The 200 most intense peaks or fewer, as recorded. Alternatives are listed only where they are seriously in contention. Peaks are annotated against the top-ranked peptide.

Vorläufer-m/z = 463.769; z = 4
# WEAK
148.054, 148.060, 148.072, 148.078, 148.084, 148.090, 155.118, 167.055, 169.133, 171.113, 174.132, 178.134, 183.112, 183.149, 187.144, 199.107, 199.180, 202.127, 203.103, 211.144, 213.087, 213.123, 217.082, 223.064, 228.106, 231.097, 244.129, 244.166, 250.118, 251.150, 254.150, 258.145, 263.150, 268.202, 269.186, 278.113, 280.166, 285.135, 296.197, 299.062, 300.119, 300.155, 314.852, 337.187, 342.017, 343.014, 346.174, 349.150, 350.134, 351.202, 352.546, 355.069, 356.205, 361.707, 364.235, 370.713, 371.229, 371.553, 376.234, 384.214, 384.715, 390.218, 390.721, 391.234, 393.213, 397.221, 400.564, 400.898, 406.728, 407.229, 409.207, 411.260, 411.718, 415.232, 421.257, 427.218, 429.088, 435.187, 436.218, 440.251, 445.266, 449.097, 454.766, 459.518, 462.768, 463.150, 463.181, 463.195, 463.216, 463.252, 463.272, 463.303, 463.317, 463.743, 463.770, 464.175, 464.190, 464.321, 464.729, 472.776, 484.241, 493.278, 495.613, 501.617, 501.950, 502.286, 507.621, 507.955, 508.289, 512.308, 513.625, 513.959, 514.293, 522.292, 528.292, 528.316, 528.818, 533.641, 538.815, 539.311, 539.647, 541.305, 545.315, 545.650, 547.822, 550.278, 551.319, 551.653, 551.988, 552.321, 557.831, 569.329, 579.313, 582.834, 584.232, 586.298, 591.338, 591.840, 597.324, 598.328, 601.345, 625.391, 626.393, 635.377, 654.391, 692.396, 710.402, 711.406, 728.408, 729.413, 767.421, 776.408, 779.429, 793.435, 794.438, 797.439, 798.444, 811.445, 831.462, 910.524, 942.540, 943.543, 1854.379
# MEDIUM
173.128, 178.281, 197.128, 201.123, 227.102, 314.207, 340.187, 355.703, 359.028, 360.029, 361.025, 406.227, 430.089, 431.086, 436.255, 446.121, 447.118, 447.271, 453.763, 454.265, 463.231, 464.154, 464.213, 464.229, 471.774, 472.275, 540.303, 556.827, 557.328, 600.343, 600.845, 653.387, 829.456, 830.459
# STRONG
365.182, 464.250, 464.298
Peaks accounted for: 244.166 = y2+ | 391.234 = y3+ | 528.292 = y4+ | 728.408 = y6+ | 829.456 = y7+ | 415.232 = y7++ | 942.540 = y8+ | 471.774 = y8++ | 314.852 = y8+++ | 528.316 = y9++ | 352.546 = y9+++ | 556.827 = y10++ | 371.553 = y10+++ | 600.343 = y11++ | 400.564 = y11+++ | 513.625 = y14+++ | 551.319 = y15+++ | 201.123 = b2+ | 314.207 = b3+ | 411.260 = b4+ | 540.303 = b5+ | 653.387 = b6+ | 797.439 = b8+ | 910.524 = b9+ | 710.402 = y6-H2O+ | 355.703 = y6-H2O++ | 811.445 = y7-H2O+ | 406.227 = y7-H2O++ | 547.822 = y10-H2O++ | 591.338 = y11-H2O++ | 183.112 = b2-H2O+ | 296.197 = b3-H2O+ | 522.292 = b5-H2O+ | 635.377 = b6-H2O+ | 779.429 = b8-H2O+ | 173.128 = a2+ | 512.308 = a5+ | 625.391 = a6+ | 459.518 = precursor-NH3++++ | 463.770 = precursor++++ | 258.145 = LSG internal | 340.187 = LPE internal | 371.229 = LSGL internal | 427.218 = PELS internal | 484.241 = PELSG internal | 597.324 = PELSGL internal | 174.132 = a2+ iso1 | 202.127 = b2+ iso1 | 356.205 = y6-H2O++ iso1 | 400.898 = y11+++ iso1 | 406.728 = y7-H2O++ iso1 | 407.229 = y7-H2O++ iso2 | 472.275 = y8++ iso1 | 472.776 = y8++ iso2 | 513.959 = y14+++ iso1 | 514.293 = y14+++ iso2 | 528.818 = y9++ iso1 | 541.305 = b5+ iso1 | 551.653 = y15+++ iso1 | 551.988 = y15+++ iso2 | 552.321 = y15+++ iso3 | 557.328 = y10++ iso1 | 557.831 = y10++ iso2 | 591.840 = y11-H2O++ iso1 | 598.328 = PELSGL internal iso1 | 600.845 = y11++ iso1 | 601.345 = y11++ iso2 | 626.393 = a6+ iso1 | 654.391 = b6+ iso1 | 711.406 = y6-H2O+ iso1 | 729.413 = y6+ iso1 | 798.444 = b8+ iso1 | 830.459 = y7+ iso1 | 831.462 = y7+ iso2 | 943.543 = y8+ iso1
Match: SLLPELSGLITSLHFPK, 99%
PTMs: none | Matched intensity: 34% | Order taken from the database: S1-L2, S12-L13, P16-K17

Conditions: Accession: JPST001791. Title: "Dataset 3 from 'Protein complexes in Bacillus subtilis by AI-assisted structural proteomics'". The sample was taken from Bacillus subtilis subsp. subtilis str. 168. In-cell crosslinking mass spectrometry with the cleavable crosslinker DSSO was used to map protein-protein interactions in Bacillus subtilis. For this dataset the soluble proteome of crosslinked cells was separated by protein size exclusion chromatography into pools, each digested, with crosslinked peptides enriched and fractionated by cation exchange and peptide size exclusion chromatography before LC-MS; results were used to validate AlphaFold-Multimer models. Conditions of this sample: strain: 168; material: cells, soluble proteome; treatment: in-cell crosslinking with DSSO; extract: crosslinked peptides enriched by cation exchange and size exclusion chromatography. Enzyme: trypsin. Measurements were performed with Orbitrap Fusion Lumos as the instrument.